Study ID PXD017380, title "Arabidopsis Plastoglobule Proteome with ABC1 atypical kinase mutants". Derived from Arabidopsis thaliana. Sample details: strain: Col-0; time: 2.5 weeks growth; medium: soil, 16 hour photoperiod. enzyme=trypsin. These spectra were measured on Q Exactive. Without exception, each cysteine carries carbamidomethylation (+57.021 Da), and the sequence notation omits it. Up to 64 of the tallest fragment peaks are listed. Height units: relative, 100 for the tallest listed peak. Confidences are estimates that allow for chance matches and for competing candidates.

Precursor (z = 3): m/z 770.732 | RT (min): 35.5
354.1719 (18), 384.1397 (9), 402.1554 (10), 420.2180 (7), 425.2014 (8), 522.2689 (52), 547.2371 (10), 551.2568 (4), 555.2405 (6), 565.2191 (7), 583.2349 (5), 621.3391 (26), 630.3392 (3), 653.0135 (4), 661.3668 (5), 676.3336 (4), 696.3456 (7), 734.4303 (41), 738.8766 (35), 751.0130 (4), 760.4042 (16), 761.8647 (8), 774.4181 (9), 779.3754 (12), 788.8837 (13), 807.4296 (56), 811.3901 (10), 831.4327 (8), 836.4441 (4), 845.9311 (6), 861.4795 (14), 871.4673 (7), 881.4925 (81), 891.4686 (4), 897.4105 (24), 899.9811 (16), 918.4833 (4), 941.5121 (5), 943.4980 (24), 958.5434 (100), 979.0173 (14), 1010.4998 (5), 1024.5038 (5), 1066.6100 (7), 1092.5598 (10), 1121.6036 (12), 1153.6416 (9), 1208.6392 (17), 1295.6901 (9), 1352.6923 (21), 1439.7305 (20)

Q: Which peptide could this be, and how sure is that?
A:
1) (pyro)-QLEASGKPESFSGKFLVPSYR [99%]

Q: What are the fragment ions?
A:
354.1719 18 b3
384.1397 9 n/a
402.1554 10 n/a
420.2180 7 n/a
425.2014 8 b4
522.2689 52 y4
547.2371 10 n/a
551.2568 4 b6-H2O
555.2405 6 n/a
565.2191 7 n/a
583.2349 5 n/a
621.3391 26 y5
630.3392 3 n/a
653.0135 4 y18^3
661.3668 5 n/a
676.3336 4 n/a
696.3456 7 n/a
734.4303 41 y6
738.8766 35 n/a
751.0130 4 n/a
760.4042 16 n/a
761.8647 8 n/a
774.4181 9 n/a
779.3754 12 n/a
788.8837 13 b15^2
807.4296 56 y14^2
811.3901 10 n/a
831.4327 8 n/a
836.4441 4 n/a
845.9311 6 n/a
861.4795 14 n/a
871.4673 7 y15^2
881.4925 81 y7
891.4686 4 y16-NH3^2
897.4105 24 n/a
899.9811 16 y16^2
918.4833 4 n/a
941.5121 5 n/a
943.4980 24 b18^2
958.5434 100 n/a
979.0173 14 y18^2
1010.4998 5 b10
1024.5038 5 n/a
1066.6100 7 y9
1092.5598 10 n/a
1121.6036 12 n/a
1153.6416 9 y10
1208.6392 17 n/a
1295.6901 9 n/a
1352.6923 21 n/a
1439.7305 20 n/a